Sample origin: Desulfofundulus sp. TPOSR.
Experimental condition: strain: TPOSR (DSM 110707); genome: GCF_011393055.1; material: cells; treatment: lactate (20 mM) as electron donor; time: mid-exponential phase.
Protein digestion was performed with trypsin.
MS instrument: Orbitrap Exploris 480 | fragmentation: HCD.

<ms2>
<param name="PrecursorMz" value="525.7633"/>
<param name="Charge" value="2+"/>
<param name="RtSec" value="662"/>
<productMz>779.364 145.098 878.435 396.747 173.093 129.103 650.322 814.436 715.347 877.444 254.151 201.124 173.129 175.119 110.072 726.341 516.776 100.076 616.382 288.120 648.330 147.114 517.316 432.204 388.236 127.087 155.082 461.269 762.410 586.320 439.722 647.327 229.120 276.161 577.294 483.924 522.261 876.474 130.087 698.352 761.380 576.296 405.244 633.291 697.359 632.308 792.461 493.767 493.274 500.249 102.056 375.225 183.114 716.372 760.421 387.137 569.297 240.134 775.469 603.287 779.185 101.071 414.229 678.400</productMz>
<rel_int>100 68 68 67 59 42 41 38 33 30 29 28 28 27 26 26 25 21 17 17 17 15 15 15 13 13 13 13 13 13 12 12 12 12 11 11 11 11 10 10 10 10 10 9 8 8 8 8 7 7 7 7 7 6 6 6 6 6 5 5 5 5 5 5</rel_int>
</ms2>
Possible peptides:
1. ATVEQM(+15.99)VEK	0.99
Matched intensity: 48%; Cleavages seen: 7 of 8; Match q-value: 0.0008; Source protein: ATP-dependent Clp protease ATP-binding subunit ClpC (SAMN02745219_02750, A0A1M6JZ95); Observed mass: 1049.512 Da; Order not fixed by the main ion series: A1-T2
Fragment annotation: {"immonium Q": 101.071, "immonium E": 102.056, "y1-H2O+": 129.103, "y1-NH3+": 130.087, "a2+": 145.098, "y1+": 147.114, "b2-H2O+": 155.082, "b2+": 173.093, "b3-H2O+": 254.151, "y2+": 276.161, "y3+": 375.225, "y7++": 439.722, "p-CH4SO++": 493.767, "y4+": 522.261, "y5-CH4SO+": 586.320, "y5-H2O+": 632.308, "y5-NH3+": 633.291, "y5+": 650.322, "y6+": 779.364, "y7-CH4SO+": 814.436, "y7+": 878.435}